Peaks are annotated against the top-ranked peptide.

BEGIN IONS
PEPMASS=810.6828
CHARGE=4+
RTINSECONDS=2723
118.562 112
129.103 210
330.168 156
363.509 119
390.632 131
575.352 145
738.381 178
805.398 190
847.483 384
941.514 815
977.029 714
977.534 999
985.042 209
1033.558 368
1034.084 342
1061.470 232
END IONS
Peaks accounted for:
y_17^2+ isotope	977.534
y_16^2+	941.514
y_17^2+	977.029
y_14^2+	847.483
y_18^2+	1033.558
b_10	1061.470
y_4	575.352
Suggested sequence: VKSDEESGQTLIAGMGELHLEIIVDRLMR - about even, 60%
Neutral mass: 3238.702 Da

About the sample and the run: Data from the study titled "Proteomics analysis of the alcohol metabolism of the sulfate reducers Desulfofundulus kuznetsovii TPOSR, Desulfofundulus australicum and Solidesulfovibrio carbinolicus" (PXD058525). The sample: material: cells; genotype: wild type; treatment: electron donor: ethanol; dose: 20 mM; medium: sulfate basal medium with cobalt and vitamin B12; time: mid-exponential phase. The proteins had been digested by trypsin. Acquisition: HCD on Orbitrap Exploris 480.